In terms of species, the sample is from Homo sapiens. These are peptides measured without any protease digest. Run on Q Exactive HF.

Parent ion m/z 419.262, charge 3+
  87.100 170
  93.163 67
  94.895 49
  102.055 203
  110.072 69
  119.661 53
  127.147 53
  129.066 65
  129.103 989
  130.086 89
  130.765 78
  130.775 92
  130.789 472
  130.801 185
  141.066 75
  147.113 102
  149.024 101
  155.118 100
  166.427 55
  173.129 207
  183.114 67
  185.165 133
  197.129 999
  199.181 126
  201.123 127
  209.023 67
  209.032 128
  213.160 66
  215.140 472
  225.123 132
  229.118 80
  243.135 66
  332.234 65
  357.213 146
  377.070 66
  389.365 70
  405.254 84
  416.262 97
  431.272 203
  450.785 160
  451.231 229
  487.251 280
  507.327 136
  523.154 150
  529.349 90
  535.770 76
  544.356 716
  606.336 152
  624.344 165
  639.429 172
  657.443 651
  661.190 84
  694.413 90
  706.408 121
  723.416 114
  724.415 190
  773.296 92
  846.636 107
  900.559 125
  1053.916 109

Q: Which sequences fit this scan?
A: ELLDKILRQK
Estimated probability: 0.99

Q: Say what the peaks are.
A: [(147.113, "y1 +K"), (431.272, "y3 +RQ"), (544.356, "y4 +L"), (657.443, "y5 +I"), (900.559, "y7 +DK"), (450.785, "y7++"), (507.327, "y8++ +L"), (243.135, "b2 +EL"), (129.103, "y1-H2O"), (130.086, "y1-NH3"), (225.123, "b2-H2O"), (694.413, "b6-H2O"), (102.055, "a1"), (215.140, "a2"), (357.213, "int. LDK")]

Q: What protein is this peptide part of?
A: Ribosomal protein S6 kinase alpha-1 (RPS6KA1, Q15418), residues 496 to 505; the same sequence is also encoded elsewhere (other genes: 1).